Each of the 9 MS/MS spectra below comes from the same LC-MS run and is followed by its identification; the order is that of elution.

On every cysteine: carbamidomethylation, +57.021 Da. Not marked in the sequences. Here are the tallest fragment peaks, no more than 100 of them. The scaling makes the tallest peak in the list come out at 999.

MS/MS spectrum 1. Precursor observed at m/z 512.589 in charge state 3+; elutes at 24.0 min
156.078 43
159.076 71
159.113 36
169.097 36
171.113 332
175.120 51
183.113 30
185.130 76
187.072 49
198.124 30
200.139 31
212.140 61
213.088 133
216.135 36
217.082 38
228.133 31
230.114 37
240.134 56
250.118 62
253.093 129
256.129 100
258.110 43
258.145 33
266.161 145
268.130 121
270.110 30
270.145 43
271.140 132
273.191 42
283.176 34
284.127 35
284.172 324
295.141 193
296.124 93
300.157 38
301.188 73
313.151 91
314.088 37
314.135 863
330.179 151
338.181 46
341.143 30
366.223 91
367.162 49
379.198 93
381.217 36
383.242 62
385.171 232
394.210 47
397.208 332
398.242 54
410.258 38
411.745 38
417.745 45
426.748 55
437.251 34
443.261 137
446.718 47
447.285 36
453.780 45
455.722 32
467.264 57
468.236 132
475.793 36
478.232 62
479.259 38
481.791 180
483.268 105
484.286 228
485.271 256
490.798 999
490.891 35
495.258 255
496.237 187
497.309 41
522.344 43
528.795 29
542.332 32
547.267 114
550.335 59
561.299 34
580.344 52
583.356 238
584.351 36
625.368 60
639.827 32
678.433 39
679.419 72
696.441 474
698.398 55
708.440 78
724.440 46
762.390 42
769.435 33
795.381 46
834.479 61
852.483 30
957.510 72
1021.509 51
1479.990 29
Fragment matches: 175.120 y1 | 547.267 y4 | 338.181 y5²⁺ | 762.390 y6 | 1021.509 y9 | 639.827 y12²⁺ | 258.110 b3 | 495.258 b11²⁺ | 483.268 y4-CH4SO | 698.398 y6-CH4SO | 769.435 y7-CH4SO | 957.510 y9-CH4SO | 230.114 a3
Call: AGESAVSTASKPQM[+15.9949]R - probable, 90%
Share of listed intensity explained: 9% | Backbone bonds with an ion: 6 of 14 | Source protein: Mitochondrial cytochrome c oxidase subunit VIc/VIIs domain-containing protein (A0A8R1WK62) | Residues: 2-16 | Taxon: Bombyx mori | Measured neutral mass: 1534.745 Da

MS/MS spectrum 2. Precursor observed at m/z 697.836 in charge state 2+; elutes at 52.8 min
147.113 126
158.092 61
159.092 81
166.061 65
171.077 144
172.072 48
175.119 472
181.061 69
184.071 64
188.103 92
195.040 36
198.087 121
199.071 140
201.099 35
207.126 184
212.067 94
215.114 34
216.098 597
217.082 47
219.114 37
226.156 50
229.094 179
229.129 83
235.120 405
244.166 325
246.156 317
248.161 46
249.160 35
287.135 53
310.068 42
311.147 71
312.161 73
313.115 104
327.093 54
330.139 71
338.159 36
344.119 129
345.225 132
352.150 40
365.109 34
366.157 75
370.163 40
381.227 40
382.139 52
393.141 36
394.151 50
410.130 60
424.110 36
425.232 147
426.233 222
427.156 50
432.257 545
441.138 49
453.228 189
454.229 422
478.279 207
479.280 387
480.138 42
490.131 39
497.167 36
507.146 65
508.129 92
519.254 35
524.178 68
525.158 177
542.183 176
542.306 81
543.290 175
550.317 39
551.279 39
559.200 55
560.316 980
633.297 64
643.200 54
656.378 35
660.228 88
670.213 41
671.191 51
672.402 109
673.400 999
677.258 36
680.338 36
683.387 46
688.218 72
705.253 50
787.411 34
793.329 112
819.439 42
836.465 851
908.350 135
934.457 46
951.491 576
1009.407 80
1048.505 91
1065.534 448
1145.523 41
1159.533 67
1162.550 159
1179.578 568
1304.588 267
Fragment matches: 175.119 y1 | 246.156 y2 | 345.225 y3 | 432.257 y4 | 560.316 y5 | 673.400 y6 | 836.465 y7 | 951.491 y8 | 1065.534 y9 | 1179.578 y10 | 216.098 b2 | 330.139 b3 | 158.092 y1-NH3 | 229.129 y2-NH3 | 542.306 y5-H2O | 543.290 y5-NH3 | 656.378 y6-NH3 | 819.439 y7-NH3 | 934.457 y8-NH3 | 1048.505 y9-NH3 | 1162.550 y10-NH3 | 198.087 b2-H2O | 199.071 b2-NH3 | 313.115 b3-NH3 | 427.156 b4-NH3 | 542.183 b5-NH3 | 705.253 b6-NH3 | 188.103 a2 | 201.099 int NN-CO | 229.094 int NN | 344.119 int NND | 393.141 int NDY
Call: TNNNDYIQSVAR - confident, 99%
Share of listed intensity explained: 57% | Backbone bonds with an ion: 10 of 11 | Source protein: V-type proton ATPase subunit H (733031, A0A8R2M591) | Residues: 182-193 | Taxon: Bombyx mori | Measured neutral mass: 1393.657 Da

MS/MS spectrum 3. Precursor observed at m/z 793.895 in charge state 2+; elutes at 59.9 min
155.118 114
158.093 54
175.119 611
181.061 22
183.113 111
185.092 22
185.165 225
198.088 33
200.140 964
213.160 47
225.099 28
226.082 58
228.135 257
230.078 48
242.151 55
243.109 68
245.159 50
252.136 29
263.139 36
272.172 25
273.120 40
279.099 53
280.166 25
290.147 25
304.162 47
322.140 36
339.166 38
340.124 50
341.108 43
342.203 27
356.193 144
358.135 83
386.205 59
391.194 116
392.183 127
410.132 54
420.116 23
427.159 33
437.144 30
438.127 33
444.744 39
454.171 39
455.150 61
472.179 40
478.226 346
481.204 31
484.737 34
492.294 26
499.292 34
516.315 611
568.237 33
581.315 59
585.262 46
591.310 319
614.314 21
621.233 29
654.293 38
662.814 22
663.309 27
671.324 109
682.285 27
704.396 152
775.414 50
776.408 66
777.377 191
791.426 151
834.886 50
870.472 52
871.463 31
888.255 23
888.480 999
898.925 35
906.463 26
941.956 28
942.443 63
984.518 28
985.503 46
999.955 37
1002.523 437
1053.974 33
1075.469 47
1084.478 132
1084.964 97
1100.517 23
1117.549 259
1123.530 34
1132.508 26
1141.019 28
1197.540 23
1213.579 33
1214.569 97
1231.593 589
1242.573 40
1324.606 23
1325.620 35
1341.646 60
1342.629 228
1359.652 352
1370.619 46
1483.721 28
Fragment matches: 175.119 y1 | 304.162 y2 | 391.194 y3 | 478.226 y4 | 591.310 y5 | 704.396 y6 | 791.426 y7 | 888.480 y8 | 444.744 y8²⁺ | 1002.523 y9 | 1117.549 y10 | 1231.593 y11 | 1359.652 y12 | 228.135 b2 | 356.193 b3 | 585.262 b5 | 158.093 y1-NH3 | 870.472 y8-H2O | 984.518 y9-H2O | 985.503 y9-NH3 | 1100.517 y10-NH3 | 1213.579 y11-H2O | 1214.569 y11-NH3 | 1341.646 y12-H2O | 1342.629 y12-NH3 | 671.324 y12-H2O²⁺ | 339.166 b3-NH3 | 568.237 b5-NH3 | 682.285 b6-NH3 | 200.140 a2 | 185.092 int PS | 230.078 int ND | 242.151 int IQ | 243.109 int QN | 358.135 int QND | 472.179 int QNDN
Call: NIQNDNPSLLSSER - confident, 99%
Share of listed intensity explained: 66% | Backbone bonds with an ion: 12 of 13 | Source protein: Protein-L-isoaspartate O-methyltransferase (692947, Q2F5Q4) | Residues: 144-157 | Taxon: Bombyx mori | Measured neutral mass: 1585.775 Da

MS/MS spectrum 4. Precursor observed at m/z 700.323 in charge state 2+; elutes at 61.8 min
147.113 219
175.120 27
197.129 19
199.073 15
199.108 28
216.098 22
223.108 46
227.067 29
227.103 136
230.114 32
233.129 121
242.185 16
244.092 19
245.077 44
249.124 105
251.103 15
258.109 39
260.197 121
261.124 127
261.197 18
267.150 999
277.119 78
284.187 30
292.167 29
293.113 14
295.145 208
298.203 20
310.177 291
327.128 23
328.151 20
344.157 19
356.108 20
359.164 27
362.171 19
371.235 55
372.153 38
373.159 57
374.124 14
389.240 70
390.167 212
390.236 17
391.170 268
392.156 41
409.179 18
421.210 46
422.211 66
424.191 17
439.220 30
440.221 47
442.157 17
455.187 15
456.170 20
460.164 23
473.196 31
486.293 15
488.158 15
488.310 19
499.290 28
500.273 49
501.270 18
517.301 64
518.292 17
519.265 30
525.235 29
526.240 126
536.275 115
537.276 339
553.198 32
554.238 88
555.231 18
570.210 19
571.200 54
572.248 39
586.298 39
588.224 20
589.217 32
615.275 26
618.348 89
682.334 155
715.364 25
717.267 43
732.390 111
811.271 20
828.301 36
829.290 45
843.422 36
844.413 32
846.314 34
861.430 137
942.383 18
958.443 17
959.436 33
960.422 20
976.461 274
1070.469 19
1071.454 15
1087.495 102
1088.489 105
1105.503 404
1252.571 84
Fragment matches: 147.113 y1 | 260.197 y2 | 389.240 y3 | 517.301 y4 | 618.348 y5 | 732.390 y6 | 861.430 y7 | 976.461 y8 | 1105.503 y9 | 1252.571 y10 | 295.145 b2 | 424.191 b3 | 242.185 y2-H2O | 499.290 y4-H2O | 500.273 y4-NH3 | 715.364 y6-NH3 | 843.422 y7-H2O | 844.413 y7-NH3 | 422.211 y7-H2O²⁺ | 958.443 y8-H2O | 959.436 y8-NH3 | 1087.495 y9-H2O | 267.150 a2 | 216.098 int NT | 227.067 int ED-H2O | 230.114 int TQ | 244.092 int EN | 245.077 int ED | 249.124 int FE-CO | 258.109 int QE | 277.119 int FE | 344.157 int NTQ | 473.196 int ENTQ | 1088.489 y9-H2O M+1
Call: FFEDENTQELK - confident, 99%
Share of listed intensity explained: 52% | Backbone bonds with an ion: 10 of 10 | Source protein: Proteasome 26S non-ATPase subunit 12 (692900, Q2F5W8) | Residues: 216-226 | Taxon: Bombyx mori | Measured neutral mass: 1398.631 Da

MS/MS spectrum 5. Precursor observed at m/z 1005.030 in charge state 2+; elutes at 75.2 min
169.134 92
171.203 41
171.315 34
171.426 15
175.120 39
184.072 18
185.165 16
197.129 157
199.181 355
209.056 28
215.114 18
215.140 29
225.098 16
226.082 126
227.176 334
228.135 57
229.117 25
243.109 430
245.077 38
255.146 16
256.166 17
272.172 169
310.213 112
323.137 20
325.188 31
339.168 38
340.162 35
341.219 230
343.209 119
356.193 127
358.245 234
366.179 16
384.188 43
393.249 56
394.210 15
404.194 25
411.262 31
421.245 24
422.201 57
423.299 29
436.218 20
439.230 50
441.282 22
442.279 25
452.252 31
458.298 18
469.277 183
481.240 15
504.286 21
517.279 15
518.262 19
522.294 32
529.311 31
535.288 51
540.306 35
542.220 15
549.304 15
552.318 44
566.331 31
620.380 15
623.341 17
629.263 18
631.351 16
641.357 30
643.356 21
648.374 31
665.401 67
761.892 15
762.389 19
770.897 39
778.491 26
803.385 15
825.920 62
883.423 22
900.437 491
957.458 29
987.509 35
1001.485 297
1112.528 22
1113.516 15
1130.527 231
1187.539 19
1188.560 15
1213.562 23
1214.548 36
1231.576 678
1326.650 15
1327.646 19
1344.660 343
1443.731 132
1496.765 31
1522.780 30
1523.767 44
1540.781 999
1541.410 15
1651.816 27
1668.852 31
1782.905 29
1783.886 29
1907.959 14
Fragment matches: 175.120 y1 | 272.172 y2 | 343.209 y3 | 442.279 y4 | 529.311 y5 | 643.356 y6 | 803.385 y7 | 900.437 y8 | 1001.485 y9 | 1130.527 y10 | 1231.576 y11 | 1344.660 y12 | 1443.731 y13 | 1540.781 y14 | 770.897 y14²⁺ | 1668.852 y15 | 227.176 b2 | 341.219 b3 | 469.277 b4 | 566.331 b5 | 665.401 b6 | 778.491 b7 | 255.146 y2-NH3 | 1112.528 y10-H2O | 1213.562 y11-H2O | 1214.548 y11-NH3 | 1326.650 y12-H2O | 1327.646 y12-NH3 | 1522.780 y14-H2O | 1523.767 y14-NH3 | 761.892 y14-H2O²⁺ | 762.389 y14-NH3²⁺ | 1651.816 y15-NH3 | 825.920 y15-H2O²⁺ | 452.252 b4-NH3 | 549.304 b5-NH3 | 648.374 b6-NH3 | 199.181 a2 | 441.282 a4 | 169.134 int PV-CO | 197.129 int PV | 215.114 int NQ-CO | 215.140 int IT | 228.135 int IN | 243.109 int NQ | 310.213 int PVI | 325.188 int QPV | 340.162 int NQP | 356.193 int INQ | 411.262 int PVIT | 439.230 int NQPV | 540.306 int PVITE | 641.357 int PVITET
Call: IINQPVITETPCNSVAPR - confident, 99%
Share of listed intensity explained: 81% | Backbone bonds with an ion: 16 of 17 | Source protein: Cuticle protein (A0A8R1WJL2) | Residues: 92-109 | Taxon: Bombyx mori | Measured neutral mass: 2008.045 Da

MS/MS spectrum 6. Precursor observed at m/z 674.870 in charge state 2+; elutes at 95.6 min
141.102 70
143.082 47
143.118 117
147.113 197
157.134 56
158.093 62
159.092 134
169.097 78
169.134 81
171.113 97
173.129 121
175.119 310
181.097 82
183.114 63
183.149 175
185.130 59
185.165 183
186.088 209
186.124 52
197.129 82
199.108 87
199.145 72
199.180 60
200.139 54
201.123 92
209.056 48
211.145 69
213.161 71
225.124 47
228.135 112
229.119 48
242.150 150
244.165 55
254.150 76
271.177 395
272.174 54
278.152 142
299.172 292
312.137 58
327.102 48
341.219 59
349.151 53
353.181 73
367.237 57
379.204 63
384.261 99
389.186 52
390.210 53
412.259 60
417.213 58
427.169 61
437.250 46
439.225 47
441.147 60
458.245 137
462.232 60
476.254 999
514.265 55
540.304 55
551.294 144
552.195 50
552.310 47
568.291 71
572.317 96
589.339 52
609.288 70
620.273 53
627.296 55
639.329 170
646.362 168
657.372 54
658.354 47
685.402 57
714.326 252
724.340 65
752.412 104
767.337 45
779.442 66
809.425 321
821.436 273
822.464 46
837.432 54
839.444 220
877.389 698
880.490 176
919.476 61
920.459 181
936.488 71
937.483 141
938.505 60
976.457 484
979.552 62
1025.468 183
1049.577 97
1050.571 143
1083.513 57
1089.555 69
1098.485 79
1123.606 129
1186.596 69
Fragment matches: 147.113 y1 | 278.152 y2 | 379.204 y3 | 476.254 y4 | 589.339 y5 | 646.362 y6 | 809.425 y7 | 937.483 y8 | 1050.571 y9 | 186.088 b3 | 299.172 b4 | 412.259 b5 | 458.245 y4-H2O | 572.317 y5-NH3 | 919.476 y8-H2O | 920.459 y8-NH3 | 158.093 a3 | 271.177 a4 | 384.261 a5 | 228.135 int GGL | 341.219 int GGLL | 349.151 int QYG
Call: AGGLLQYGIPTMK - confident, 99%
Share of listed intensity explained: 34% | Backbone bonds with an ion: 10 of 12 | Measured neutral mass: 1347.725 Da

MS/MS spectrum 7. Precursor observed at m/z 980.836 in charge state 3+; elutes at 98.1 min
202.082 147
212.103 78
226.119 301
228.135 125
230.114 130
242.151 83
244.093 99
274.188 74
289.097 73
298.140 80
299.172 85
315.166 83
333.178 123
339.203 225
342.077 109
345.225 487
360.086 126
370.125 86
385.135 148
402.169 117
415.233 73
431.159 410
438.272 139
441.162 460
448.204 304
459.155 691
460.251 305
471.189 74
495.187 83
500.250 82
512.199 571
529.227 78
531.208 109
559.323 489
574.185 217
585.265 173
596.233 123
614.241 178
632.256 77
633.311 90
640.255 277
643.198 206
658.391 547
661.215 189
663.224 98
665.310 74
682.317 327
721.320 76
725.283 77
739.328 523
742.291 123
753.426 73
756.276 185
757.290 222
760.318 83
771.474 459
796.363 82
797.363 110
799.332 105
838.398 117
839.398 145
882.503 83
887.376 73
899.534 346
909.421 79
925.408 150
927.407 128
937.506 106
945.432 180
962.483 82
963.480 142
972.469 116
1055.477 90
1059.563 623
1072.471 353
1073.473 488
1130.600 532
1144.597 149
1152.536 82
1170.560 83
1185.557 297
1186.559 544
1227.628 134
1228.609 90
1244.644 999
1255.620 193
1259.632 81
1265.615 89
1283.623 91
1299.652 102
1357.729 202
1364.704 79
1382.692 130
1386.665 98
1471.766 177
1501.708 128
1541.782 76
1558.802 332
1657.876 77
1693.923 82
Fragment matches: 274.188 y2 | 345.225 y3 | 460.251 y4 | 559.323 y5 | 658.391 y6 | 771.474 y7 | 899.534 y8 | 1059.563 y9 | 1130.600 y10 | 1244.644 y11 | 1357.729 y12 | 1471.766 y13 | 1558.802 y14 | 1657.876 y15 | 531.208 b5 | 632.256 b6 | 760.318 b7 | 945.432 b9 | 1283.623 b12 | 1382.692 b13 | 882.503 y8-NH3 | 1227.628 y11-NH3 | 1541.782 y14-NH3 | 385.135 b4-H2O | 614.241 b6-H2O | 799.332 b8-H2O | 927.407 b9-H2O | 1152.536 b11-H2O | 1265.615 b12-H2O | 633.311 b12-H2O²⁺ | 299.172 int INA | 315.166 int SNI | 339.203 int PQL | 415.233 int TQGK | 438.272 int PQLV
Call: EGTDQTQGKPQLVSNINACQLVVDAVR - confident, 99%
Share of listed intensity explained: 41% | Backbone bonds with an ion: 18 of 26 | Source protein: T-complex protein 1 subunit eta (A0A8R2APR7) | Residues: 10-36 | Taxon: Bombyx mori | Measured neutral mass: 2939.486 Da

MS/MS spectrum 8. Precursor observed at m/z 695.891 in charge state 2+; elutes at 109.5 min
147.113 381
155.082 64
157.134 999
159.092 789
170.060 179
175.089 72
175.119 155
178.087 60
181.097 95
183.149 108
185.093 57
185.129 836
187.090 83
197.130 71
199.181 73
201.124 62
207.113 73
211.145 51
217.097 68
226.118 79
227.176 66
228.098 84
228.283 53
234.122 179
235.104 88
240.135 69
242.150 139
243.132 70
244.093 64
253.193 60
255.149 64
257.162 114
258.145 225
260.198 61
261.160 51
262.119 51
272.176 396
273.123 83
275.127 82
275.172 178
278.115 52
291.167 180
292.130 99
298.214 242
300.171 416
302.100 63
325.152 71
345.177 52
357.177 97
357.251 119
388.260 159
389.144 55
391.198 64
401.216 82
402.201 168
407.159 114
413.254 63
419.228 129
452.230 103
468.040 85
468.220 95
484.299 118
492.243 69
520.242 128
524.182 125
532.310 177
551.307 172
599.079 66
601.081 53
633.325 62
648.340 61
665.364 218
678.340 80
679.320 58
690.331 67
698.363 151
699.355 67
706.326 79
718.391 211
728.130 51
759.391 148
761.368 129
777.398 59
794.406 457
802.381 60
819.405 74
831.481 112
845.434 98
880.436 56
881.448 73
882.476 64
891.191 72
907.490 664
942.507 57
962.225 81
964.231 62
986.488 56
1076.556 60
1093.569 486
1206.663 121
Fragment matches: 147.113 y1 | 275.172 y2 | 388.260 y3 | 665.364 y5 | 794.406 y6 | 907.490 y7 | 1093.569 y8 | 1206.663 y9 | 185.129 b2 | 298.214 b3 | 257.162 y2-H2O | 258.145 y2-NH3 | 648.340 y5-NH3 | 157.134 a2 | 199.181 int II-CO | 227.176 int II | 242.150 int LQ | 243.132 int LE | 244.093 int EN | 272.176 int IW-CO | 278.115 int NY | 300.171 int IW | 357.177 int LEN | 389.144 int ENY-H2O | 391.198 int NYL | 407.159 int ENY | 413.254 int IIW | 520.242 int LENY | 159.092 immonium W
Call: AIIWLENYLQK - confident, 99%
Share of listed intensity explained: 55% | Backbone bonds with an ion: 8 of 10 | Measured neutral mass: 1389.767 Da

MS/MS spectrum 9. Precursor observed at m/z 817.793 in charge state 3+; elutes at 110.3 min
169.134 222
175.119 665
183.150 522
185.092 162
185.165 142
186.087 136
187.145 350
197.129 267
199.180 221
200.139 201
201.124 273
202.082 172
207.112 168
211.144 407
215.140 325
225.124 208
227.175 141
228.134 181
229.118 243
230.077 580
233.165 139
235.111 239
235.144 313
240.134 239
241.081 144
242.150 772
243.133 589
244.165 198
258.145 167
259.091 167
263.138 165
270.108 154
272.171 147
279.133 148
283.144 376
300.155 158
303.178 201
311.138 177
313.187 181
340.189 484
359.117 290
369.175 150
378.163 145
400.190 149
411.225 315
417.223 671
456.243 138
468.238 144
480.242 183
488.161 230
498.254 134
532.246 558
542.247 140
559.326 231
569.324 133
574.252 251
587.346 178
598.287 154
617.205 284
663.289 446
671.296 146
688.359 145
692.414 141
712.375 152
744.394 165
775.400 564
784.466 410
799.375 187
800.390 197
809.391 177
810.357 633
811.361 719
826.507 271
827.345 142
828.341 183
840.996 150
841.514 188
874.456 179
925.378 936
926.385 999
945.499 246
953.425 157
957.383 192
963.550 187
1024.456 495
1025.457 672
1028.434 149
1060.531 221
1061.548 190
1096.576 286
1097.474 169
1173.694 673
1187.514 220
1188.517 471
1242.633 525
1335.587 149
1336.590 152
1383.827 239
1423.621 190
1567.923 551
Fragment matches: 175.119 y1 | 272.171 y2 | 826.507 y7 | 963.550 y8 | 1173.694 y10 | 587.346 y10²⁺ | 1383.827 y12 | 692.414 y12²⁺ | 1567.923 y14 | 784.466 y14²⁺ | 840.996 y15²⁺ | 242.150 b2 | 313.187 b3 | 225.124 b2-NH3
Call: LQAGTNADLPSPLPLHAIIWAPR - probable, 90%
Share of listed intensity explained: 17% | Backbone bonds with an ion: 10 of 22 | Measured neutral mass: 2450.357 Da
Probably co-isolated: NDEEEPLEASFYVDFMNNQR, 3+, precursor 816.35. Ions: 230.077 b2 | 303.178 y2 | 417.223 y3 | 488.161 b4 | 617.205 b5 | 827.345 b7

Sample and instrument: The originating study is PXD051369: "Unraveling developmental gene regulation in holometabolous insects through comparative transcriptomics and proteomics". The sample under study is from Bombyx mori. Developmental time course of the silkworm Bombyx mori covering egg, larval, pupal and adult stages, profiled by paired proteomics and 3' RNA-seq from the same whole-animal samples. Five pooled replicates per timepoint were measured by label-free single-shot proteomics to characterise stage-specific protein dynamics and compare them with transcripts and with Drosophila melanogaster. Recorded for this sample: material: whole animal; time: egg, freshly laid (white); stage: egg. The protease used was trypsin. The instrument in this experiment was Orbitrap Exploris 480; ions were fragmented by HCD.